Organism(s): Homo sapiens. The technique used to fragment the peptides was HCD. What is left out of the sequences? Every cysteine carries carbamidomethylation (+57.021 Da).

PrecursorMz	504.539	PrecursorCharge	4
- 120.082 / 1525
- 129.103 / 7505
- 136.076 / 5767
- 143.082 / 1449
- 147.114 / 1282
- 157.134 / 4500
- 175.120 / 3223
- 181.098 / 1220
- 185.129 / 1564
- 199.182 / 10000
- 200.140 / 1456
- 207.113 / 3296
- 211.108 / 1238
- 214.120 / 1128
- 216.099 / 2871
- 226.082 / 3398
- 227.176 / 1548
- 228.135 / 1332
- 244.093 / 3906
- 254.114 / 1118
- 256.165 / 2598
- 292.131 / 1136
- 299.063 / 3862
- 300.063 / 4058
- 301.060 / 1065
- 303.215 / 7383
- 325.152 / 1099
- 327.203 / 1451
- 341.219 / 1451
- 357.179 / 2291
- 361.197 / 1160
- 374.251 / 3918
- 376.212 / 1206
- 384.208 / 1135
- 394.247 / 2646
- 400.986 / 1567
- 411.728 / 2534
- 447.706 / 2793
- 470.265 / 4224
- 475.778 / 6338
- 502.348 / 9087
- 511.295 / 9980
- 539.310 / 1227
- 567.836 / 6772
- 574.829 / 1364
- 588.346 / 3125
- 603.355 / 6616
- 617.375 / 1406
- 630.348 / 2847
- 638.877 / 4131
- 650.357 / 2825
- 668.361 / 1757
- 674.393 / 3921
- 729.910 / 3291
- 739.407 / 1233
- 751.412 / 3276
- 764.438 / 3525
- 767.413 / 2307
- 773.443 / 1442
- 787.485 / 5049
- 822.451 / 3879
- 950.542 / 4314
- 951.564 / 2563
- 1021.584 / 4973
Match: IINEPTAAAIAYGLDKKVGA
ID confidence: 90%
Formula: C91H151N23O28
Calculated monoisotopic mass: 2014.1099 Da
Bonds covered: 13 of 19
Protein: Heat shock cognate 71 kDa protein (HSPA8, P11142)
Location: 172-191
Organism: Homo sapiens
Fragment annotation:
- y4, 374.251
- y5, 502.348
- y6, 617.375
- y8, 787.485
- y8^2+, 394.247
- y9, 950.542
- y9^2+, 475.778
- y10, 1021.584
- y10^2+, 511.295
- y11^2+, 567.836
- y12^2+, 603.355
- y13^2+, 638.877
- y14^2+, 674.393
- y16^2+, 773.443
- b2, 227.176
- b3, 341.219
- b4, 470.265
- b6, 668.361
- b7, 739.407
- y3-H2O, 228.135
- y13-NH3^2+, 630.348
- y16-H2O^2+, 764.438
- b6-H2O, 650.357
- a2, 199.182
- internal AA, 143.082
- internal AI-CO, 157.134
- internal AI, 185.129
- internal AAA, 214.120
- internal AYG, 292.131
- internal INE, 357.179
- imm Y, 136.076